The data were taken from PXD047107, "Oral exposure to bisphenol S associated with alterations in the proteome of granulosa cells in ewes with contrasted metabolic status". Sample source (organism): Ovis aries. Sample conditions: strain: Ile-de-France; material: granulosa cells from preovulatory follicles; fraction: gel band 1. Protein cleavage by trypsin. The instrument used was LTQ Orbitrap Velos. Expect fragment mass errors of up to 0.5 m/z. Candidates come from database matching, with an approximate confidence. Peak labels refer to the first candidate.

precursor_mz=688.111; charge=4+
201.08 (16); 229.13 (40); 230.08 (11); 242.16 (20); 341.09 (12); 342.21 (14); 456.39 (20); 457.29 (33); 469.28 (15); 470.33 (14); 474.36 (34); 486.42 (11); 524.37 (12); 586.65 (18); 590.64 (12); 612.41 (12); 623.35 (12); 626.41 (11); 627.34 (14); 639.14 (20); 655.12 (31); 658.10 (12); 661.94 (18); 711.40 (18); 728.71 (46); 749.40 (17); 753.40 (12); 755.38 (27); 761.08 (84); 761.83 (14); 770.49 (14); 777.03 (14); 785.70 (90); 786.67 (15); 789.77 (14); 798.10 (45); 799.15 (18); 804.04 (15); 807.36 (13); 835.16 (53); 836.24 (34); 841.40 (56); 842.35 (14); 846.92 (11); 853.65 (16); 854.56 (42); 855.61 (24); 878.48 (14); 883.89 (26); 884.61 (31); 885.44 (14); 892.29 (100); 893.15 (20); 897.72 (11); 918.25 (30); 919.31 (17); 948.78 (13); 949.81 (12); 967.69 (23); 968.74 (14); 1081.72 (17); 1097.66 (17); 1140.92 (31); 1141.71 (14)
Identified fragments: 229.13 b2 | 342.21 b3 | 456.39 y4-H2O | 474.36 y4 | 586.65 y10^2 | 639.14 b12-H2O^2 | 655.12 y11^2 | 728.71 y12^2 or y19^3 | 753.40 b7 | 761.08 y20^3 | 785.70 y13^2 | 835.16 y14^2 | 841.40 y22^3 | 846.92 b15^2 | 854.56 b8 | 855.61 b8 13C | 892.29 y15^2 | 948.78 y16^2 | 967.69 b9 | 968.74 b9 13C | 1081.72 b10 | 1140.92 y20^2
Candidate sequences:
  VELKPGETLNVNFHLRTDPDQQAK 0.99
Mods: none | Monoisotopic mass: 2748.4195 Da | Bonds covered: 12 of 23 | Observed mass: 2748.415 Da